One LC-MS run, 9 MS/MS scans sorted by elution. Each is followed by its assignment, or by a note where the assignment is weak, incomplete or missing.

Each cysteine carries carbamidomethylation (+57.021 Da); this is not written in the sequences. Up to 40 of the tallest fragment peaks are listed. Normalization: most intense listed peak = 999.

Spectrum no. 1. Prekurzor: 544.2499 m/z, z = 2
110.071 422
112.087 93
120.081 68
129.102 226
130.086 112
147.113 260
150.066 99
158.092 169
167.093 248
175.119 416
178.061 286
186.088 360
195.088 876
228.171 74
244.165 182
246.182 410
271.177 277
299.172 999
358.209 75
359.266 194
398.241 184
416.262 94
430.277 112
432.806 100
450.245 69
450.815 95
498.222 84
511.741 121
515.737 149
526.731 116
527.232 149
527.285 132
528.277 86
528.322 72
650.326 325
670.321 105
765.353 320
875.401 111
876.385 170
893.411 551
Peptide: GHQDAEFQR - 99%
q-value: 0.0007
Fragment assignments: y1 = 175.119 | y3 = 450.245 | y5 = 650.326 | y6 = 765.353 | y7 = 893.411 | y8(2+) = 515.737 | b2 = 195.088 | y1-17 = 158.092 | y7-18 = 875.401 | y7-17 = 876.385 | a2 = 167.093 | Imm-H = 110.071 | Imm-R-17 = 112.087 | Imm-F = 120.081

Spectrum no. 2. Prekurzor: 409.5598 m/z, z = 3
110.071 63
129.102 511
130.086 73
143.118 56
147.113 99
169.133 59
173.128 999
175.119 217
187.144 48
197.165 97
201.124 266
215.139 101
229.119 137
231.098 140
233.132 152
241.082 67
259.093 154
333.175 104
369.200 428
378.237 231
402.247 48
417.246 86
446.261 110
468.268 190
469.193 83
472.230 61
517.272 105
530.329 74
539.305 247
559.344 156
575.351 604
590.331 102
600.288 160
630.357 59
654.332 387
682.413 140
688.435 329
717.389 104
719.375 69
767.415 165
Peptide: RWEAGPLAQAK - 90%
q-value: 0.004
Fragment assignments: y1 = 147.113 | y4 = 417.246 | y5 = 530.329 | b3 = 472.230 | b5 = 600.288 | y1-18 = 129.102 | y1-17 = 130.086 | y2-17 = 201.124

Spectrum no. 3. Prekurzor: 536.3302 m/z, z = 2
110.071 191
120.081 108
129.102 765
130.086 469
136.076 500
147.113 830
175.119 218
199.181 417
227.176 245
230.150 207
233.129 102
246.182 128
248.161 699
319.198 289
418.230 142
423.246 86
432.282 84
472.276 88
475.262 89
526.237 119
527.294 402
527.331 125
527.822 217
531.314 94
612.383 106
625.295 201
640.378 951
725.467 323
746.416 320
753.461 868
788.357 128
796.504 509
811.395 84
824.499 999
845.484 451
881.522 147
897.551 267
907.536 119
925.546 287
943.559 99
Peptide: LIVGTLGDRK - 90%
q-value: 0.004
Fragment assignments: y1 = 147.113 | y4 = 475.262 | y7 = 746.416 | y8 = 845.484 | y8(2+) = 423.246 | b2 = 227.176 | b9 = 925.546 | y1-18 = 129.102 | y1-17 = 130.086 | b9-18 = 907.536 | a2 = 199.181 | a9 = 897.551 | precursor-17(2+) = 527.822

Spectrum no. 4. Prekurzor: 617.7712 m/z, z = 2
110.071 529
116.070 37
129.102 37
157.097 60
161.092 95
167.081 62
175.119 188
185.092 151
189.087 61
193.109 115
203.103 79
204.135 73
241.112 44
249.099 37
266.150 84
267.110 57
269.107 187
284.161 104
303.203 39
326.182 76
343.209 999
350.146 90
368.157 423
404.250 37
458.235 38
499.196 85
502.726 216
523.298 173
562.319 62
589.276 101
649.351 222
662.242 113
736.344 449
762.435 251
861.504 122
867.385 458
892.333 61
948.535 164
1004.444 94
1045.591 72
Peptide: TEHMFMDPAR - 99%
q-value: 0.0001
Fragment assignments: y1 = 175.119 | y3 = 343.209 | y4 = 458.235 | y5 = 589.276 | y6 = 736.344 | y7 = 867.385 | y8 = 1004.444 | y8(2+) = 502.726 | b3 = 368.157 | b4 = 499.196 | b7 = 892.333 | y3-17 = 326.182 | b3-18 = 350.146 | a2 = 203.103 | int. HM-28 = 241.112 | int. EH-18 = 249.099 | int. EH = 267.110 | int. HM = 269.107 | Imm-H = 110.071
Another precursor seems to contribute: TSPSVISSATVGK (2+), giving b2 = 189.087 | y2 = 204.135 | y3 = 303.203 | y4 = 404.250 | y6 = 562.319 | y7 = 649.351 | y8 = 762.435 | y9 = 861.504 | y10 = 948.535 | y11 = 1045.591

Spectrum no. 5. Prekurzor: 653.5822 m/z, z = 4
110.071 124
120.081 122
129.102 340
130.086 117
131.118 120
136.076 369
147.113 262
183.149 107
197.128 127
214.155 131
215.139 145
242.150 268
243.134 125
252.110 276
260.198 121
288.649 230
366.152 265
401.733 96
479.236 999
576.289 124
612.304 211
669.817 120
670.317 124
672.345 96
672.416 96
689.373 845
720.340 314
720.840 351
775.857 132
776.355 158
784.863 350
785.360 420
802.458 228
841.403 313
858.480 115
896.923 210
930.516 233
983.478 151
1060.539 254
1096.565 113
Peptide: NHNIPLLQIETDYSDADRQQIK - 99%
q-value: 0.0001
Fragment assignments: y1 = 147.113 | y2 = 260.198 | y5 = 672.416 | y7 = 858.480 | y9 = 1060.539 | y10(2+) = 612.304 | y11(2+) = 669.817 | y12(2+) = 720.340 | y13(2+) = 784.863 | y14(2+) = 841.403 | b2 = 252.110 | b3 = 366.152 | b4 = 479.236 | b5 = 576.289 | b5(2+) = 288.649 | b6 = 689.373 | b7 = 802.458 | b7(2+) = 401.733 | b8 = 930.516 | y1-18 = 129.102 | y1-17 = 130.086 | y13-18(2+) = 775.857 | y13-17(2+) = 776.355 | y15-17(2+) = 896.923 | b6-17 = 672.345 | int. LQ-28 = 214.155 | int. IE-28 = 215.139 | int. LQ = 242.150 | int. IE = 243.134 | Imm-H = 110.071 | Imm-Y = 136.076 | y11(2+)+i = 670.317 | y12(2+)+i = 720.840 | y13(2+)+i = 785.360

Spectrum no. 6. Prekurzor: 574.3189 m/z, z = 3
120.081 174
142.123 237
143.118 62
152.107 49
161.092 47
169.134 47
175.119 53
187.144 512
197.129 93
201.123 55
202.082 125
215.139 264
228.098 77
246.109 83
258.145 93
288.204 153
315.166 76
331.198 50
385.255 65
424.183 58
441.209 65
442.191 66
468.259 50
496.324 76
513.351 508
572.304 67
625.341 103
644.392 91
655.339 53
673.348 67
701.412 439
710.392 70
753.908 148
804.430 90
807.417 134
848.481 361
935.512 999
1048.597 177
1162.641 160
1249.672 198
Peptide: ITSGLSNISFGMPLRK - 99%
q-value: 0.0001
Fragment assignments: y4 = 513.351 | y5 = 644.392 | y6 = 701.412 | y7 = 848.481 | y8 = 935.512 | y8(2+) = 468.259 | y9 = 1048.597 | y10 = 1162.641 | y11 = 1249.672 | y11(2+) = 625.341 | y13(2+) = 710.392 | y14(2+) = 753.908 | y15(2+) = 804.430 | b2 = 215.139 | b7 = 673.348 | y4-17 = 496.324 | b2-18 = 197.129 | b7-18 = 655.339 | a2 = 187.144 | int. LS = 201.123 | int. SN = 202.082 | int. TSG-18 = 228.098 | int. TSG = 246.109 | int. SGL = 258.145 | int. LSN = 315.166 | Imm-F = 120.081

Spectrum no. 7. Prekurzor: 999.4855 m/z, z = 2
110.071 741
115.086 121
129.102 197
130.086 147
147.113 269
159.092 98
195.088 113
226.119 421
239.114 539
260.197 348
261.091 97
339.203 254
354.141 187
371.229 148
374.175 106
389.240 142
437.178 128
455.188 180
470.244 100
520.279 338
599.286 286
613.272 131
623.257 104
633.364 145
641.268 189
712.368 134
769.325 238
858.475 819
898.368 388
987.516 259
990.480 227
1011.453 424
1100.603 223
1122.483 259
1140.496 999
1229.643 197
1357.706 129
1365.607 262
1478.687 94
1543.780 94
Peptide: HTDTWQEIEPQIMEIK - 99%
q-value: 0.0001
Fragment assignments: y1 = 147.113 | y2 = 260.197 | y3 = 389.240 | y4 = 520.279 | y5 = 633.364 | y7 = 858.475 | y8 = 987.516 | y9 = 1100.603 | y10 = 1229.643 | y11 = 1357.706 | y12 = 1543.780 | b2 = 239.114 | b3 = 354.141 | b4 = 455.188 | b5 = 641.268 | b6 = 769.325 | b7 = 898.368 | b8 = 1011.453 | b9 = 1140.496 | b11 = 1365.607 | b12 = 1478.687 | y1-18 = 129.102 | y1-17 = 130.086 | y3-18 = 371.229 | b4-18 = 437.178 | b5-18 = 623.257 | b9-18 = 1122.483 | a5 = 613.272 | precursor-18(2+) = 990.480 | int. PQ = 226.119 | int. ME = 261.091 | int. PQI = 339.203 | int. IME = 374.175 | int. PQIM = 470.244 | int. PQIME = 599.286 | int. PQIMEI = 712.368 | Imm-H = 110.071 | Imm-W = 159.092

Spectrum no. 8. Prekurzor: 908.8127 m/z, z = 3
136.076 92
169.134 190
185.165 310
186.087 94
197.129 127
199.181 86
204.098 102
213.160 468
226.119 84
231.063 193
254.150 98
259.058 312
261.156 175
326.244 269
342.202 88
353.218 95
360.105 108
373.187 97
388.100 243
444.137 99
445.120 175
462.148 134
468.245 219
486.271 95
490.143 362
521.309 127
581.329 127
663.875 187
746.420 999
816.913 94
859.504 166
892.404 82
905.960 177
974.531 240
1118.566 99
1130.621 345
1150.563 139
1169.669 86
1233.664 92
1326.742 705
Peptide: VILVGTETTPDDIHGM(ox)LAAQGILTSR - 60%
Fragment assignments: y12 = 1233.664 | y17(2+) = 905.960 | y22(2+) = 1150.563 | b2 = 213.160 | b3 = 326.244 | y12-64 = 1169.669 | y22-64(2+) = 1118.566 | a2 = 185.165

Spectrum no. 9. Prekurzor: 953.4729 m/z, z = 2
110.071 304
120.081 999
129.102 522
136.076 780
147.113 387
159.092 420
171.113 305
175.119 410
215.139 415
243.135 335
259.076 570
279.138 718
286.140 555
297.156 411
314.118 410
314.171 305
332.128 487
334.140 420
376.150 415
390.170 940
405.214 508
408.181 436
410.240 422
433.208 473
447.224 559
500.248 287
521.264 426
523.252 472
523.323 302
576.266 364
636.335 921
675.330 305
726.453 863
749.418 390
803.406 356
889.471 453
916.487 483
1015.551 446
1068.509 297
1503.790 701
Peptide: EMAAPYDLVLYVAEHGK - 90%
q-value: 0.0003
Fragment assignments: y1 = 147.113 | y7 = 803.406 | y8 = 916.487 | y9 = 1015.551 | y13 = 1503.790 | b3 = 332.128 | y1-18 = 129.102 | b3-18 = 314.118 | int. PYD = 376.150 | Imm-H = 110.071 | Imm-Y = 136.076

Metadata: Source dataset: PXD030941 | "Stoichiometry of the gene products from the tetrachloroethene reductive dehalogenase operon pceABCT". The sample material stems from Dehalobacter restrictus. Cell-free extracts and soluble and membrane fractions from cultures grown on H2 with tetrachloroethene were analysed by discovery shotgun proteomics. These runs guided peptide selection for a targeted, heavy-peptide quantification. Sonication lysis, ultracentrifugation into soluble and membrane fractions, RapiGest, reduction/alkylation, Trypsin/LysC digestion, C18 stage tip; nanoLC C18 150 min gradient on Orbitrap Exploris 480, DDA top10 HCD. The enzyme used for digestion was trypsin. Acquired on Orbitrap Exploris 480 with HCD.